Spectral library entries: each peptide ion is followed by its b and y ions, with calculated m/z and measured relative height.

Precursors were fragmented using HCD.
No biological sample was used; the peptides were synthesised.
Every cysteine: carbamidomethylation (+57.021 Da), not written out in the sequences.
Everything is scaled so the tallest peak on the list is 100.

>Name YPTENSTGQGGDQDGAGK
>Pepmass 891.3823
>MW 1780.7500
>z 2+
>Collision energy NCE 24
147.113, 7.6 (y1) / 204.134, 35.6 (y2)
261.123, 15.0 (b2) / 275.171, 14.2 (y3)
332.193, 81.4 (y4) / 362.171, 16.5 (b3)
447.220, 11.0 (y5) / 491.214, 23.5 (b4)
575.278, 46.6 (y6) / 605.257, 20.0 (b5)
646.279, 6.5 (y14^2+) / 690.305, 13.7 (y7)
692.289, 13.0 (b6) / 747.327, 19.1 (y8)
761.324, 28.3 (y16^2+) / 793.336, 17.7 (b7)
804.348, 56.0 (y9) / 809.851, 100.0 (y17^2+)
850.358, 5.5 (b8) / 932.407, 16.4 (y10)
978.416, 21.6 (b9) / 989.428, 58.5 (y11)
1035.438, 10.9 (b10) / 1090.476, 36.9 (y12)
1092.459, 6.8 (b11) / 1177.508, 31.3 (y13)
1207.486, 52.9 (b12) / 1291.551, 43.0 (y14)
1335.545, 5.4 (b13) / 1420.594, 17.4 (y15)
1450.572, 48.2 (b14) / 1521.641, 27.0 (y16)
1578.630, 18.4 (b16) / 1635.652, 9.7 (b17)

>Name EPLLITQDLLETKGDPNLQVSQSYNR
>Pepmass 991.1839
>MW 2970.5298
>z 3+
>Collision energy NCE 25
175.119, 3.9 (y1) / 227.103, 4.2 (b2)
340.187, 7.7 (b3) / 453.271, 11.7 (b4)
539.257, 5.0 (y4) / 566.355, 10.2 (b5)
653.331, 24.8 (y11^2+) / 754.348, 17.7 (y6)
803.403, 4.3 (y14^2+) / 853.416, 15.9 (y7)
853.926, 15.3 (y15^2+) / 918.448, 14.2 (y16^2+)
974.990, 14.2 (y17^2+) / 981.475, 16.9 (y8)
1031.532, 10.9 (y18^2+) / 1089.045, 14.5 (y19^2+)
1094.559, 4.6 (y9) / 1153.075, 25.9 (y20^2+)
1203.598, 100.0 (y21^2+) / 1260.141, 44.9 (y22^2+)
1305.655, 22.1 (y11) / 1316.682, 16.2 (y23^2+)
1373.224, 5.2 (y24^2+) / 1477.703, 8.8 (y13)

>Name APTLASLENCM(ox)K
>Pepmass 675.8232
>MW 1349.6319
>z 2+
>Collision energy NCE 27
147.113, 5.5 (y1) / 169.097, 30.5 (b2)
270.145, 47.9 (b3) / 294.148, 6.5 (y2)
383.229, 52.4 (b4) / 405.678, 0.5 (y6^2+)
449.194, 0.9 (y7^2+) / 454.179, 9.4 (y3)
454.266, 34.3 (b5) / 484.712, 2.8 (y8^2+)
541.298, 6.9 (b6) / 568.222, 26.2 (y4)
591.778, 5.1 (y10^2+) / 640.305, 61.5 (y11^2+)
654.382, 5.2 (b7) / 697.264, 39.1 (y5)
783.425, 5.0 (b8) / 810.348, 27.4 (y6)
897.380, 100.0 (y7) / 968.418, 92.9 (y8)
1057.498, 1.2 (b10) / 1081.502, 29.4 (y9)
1182.549, 32.0 (y10) / 1204.534, 1.1 (b11)
1279.602, 0.7 (y11)

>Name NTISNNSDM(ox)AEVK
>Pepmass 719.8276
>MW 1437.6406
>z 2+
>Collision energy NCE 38
147.113, 26.6 (y1) / 216.098, 100.0 (b2)
246.181, 35.9 (y2) / 329.182, 16.0 (b3)
375.224, 11.7 (y3) / 416.214, 3.3 (b4)
446.261, 23.4 (y4) / 593.296, 18.9 (y5)
708.323, 10.2 (y6) / 795.355, 16.0 (y7)
909.398, 11.6 (y8) / 1023.441, 11.0 (y9)
1110.473, 30.3 (y10) / 1223.557, 4.7 (y11)

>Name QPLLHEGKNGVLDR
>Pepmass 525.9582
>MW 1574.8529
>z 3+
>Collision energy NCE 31
175.119, 69.4 (y1) / 226.119, 6.6 (b2)
290.146, 9.1 (y2) / 403.230, 75.1 (y3)
429.743, 27.0 (y8^2+) / 494.265, 45.0 (y9^2+)
502.298, 19.2 (y4) / 559.320, 100.0 (y5)
562.794, 98.5 (y10^2+) / 619.336, 25.9 (y11^2+)
673.363, 98.0 (y6) / 675.878, 41.9 (y12^2+)
701.378, 25.8 (b13^2+) / 775.410, 8.0 (b7)
858.479, 16.3 (y8) / 987.522, 6.4 (y9)

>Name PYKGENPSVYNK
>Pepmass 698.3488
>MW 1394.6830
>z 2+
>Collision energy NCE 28
147.113, 10.5 (y1) / 261.123, 32.4 (b2)
261.156, 25.9 (y2) / 389.218, 20.3 (b3)
424.219, 32.9 (y3) / 437.209, 1.6 (b8^2+)
446.240, 4.6 (b4) / 486.743, 2.3 (b9^2+)
523.287, 6.3 (y4) / 568.291, 100.0 (y10^2+)
575.282, 12.3 (b5) / 610.320, 3.6 (y5)
625.296, 5.0 (b11^2+) / 649.822, 40.9 (y11^2+)
689.325, 49.2 (b6) / 707.372, 37.4 (y6)
786.378, 2.3 (b7) / 821.415, 18.9 (y7)
873.410, 4.6 (b8) / 950.458, 8.8 (y8)
972.479, 25.3 (b9) / 1007.479, 79.6 (y9)
1135.542, 55.5 (b10) / 1135.574, 55.5 (y10)
1249.585, 7.6 (b11) / 1298.638, 8.4 (y11)

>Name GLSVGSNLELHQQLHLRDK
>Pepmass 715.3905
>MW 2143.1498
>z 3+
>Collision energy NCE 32
147.113, 22.4 (y1) / 171.113, 27.2 (b2)
258.145, 18.9 (b3) / 587.826, 10.7 (y9^2+)
668.384, 14.4 (y5) / 708.889, 12.2 (y11^2+)
865.968, 16.7 (y14^2+) / 894.479, 100.0 (y15^2+)
909.526, 16.1 (y7) / 944.013, 17.1 (y16^2+)
987.529, 34.9 (y17^2+) / 1037.585, 10.0 (y8)
1174.644, 16.9 (y9) / 1287.728, 9.4 (y10)

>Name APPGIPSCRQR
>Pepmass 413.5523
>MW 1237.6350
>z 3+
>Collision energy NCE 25
169.097, 9.0 (b2) / 175.119, 1.9 (y1)
266.150, 0.6 (b3) / 402.201, 3.9 (y6^2+)
458.743, 0.4 (y7^2+) / 459.279, 0.2 (y3)
487.253, 5.0 (y8^2+) / 535.780, 100.0 (y9^2+)
584.306, 2.6 (y10^2+) / 803.394, 0.8 (y6)

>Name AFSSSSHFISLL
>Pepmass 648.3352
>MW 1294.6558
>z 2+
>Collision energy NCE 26
132.102, 23.7 (y1) / 219.113, 52.4 (b2)
245.186, 23.6 (y2) / 306.145, 15.2 (b3)
332.218, 11.2 (y3) / 426.188, 1.9 (b8^2+)
445.302, 3.6 (y4) / 480.209, 1.5 (b5)
482.730, 3.3 (b9^2+) / 526.246, 17.6 (b10^2+)
539.282, 3.2 (y10^2+) / 582.788, 15.1 (b11^2+)
592.370, 2.2 (y5) / 612.817, 1.9 (y11^2+)
704.300, 5.9 (b7) / 729.429, 5.6 (y6)
816.461, 8.5 (y7) / 851.368, 18.7 (b8)
903.493, 14.4 (y8) / 964.452, 51.2 (b9)
990.525, 25.0 (y9) / 1051.484, 61.3 (b10)
1077.557, 100.0 (y10) / 1164.568, 25.5 (b11)
1224.626, 1.8 (y11)

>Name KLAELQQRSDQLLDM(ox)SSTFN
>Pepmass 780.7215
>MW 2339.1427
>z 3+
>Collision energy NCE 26
133.061, 30.7 (y1) / 242.186, 3.0 (b2)
280.129, 32.4 (y2) / 342.208, 2.3 (b6^2+)
381.177, 5.8 (y3) / 442.266, 2.7 (b4)
468.209, 3.0 (y4) / 484.288, 3.4 (b8^2+)
585.317, 13.6 (b10^2+) / 649.347, 35.6 (b11^2+)
705.889, 79.1 (b12^2+) / 762.431, 98.6 (b13^2+)
819.944, 100.0 (b14^2+) / 893.462, 64.0 (b15^2+)
936.978, 77.5 (b16^2+) / 980.494, 38.8 (b17^2+)
1031.018, 51.0 (b18^2+) / 1104.552, 14.7 (b19^2+)
1169.627, 5.6 (b10)

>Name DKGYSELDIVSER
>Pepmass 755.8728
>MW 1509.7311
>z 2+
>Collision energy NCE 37
175.119, 47.3 (y1) / 244.129, 28.0 (b2)
301.151, 26.0 (b3) / 304.162, 8.1 (y2)
391.194, 25.1 (y3) / 464.214, 8.3 (b4)
490.262, 24.9 (y4) / 551.246, 2.4 (b5)
603.346, 100.0 (y5) / 680.289, 1.7 (b6)
698.359, 6.9 (y12^2+) / 718.373, 35.3 (y6)
793.373, 2.5 (b7) / 831.457, 37.2 (y7)
908.400, 3.1 (b8) / 960.500, 26.4 (y8)
1021.484, 0.7 (b9) / 1047.532, 78.8 (y9)
1210.595, 24.5 (y10) / 1267.616, 78.1 (y11)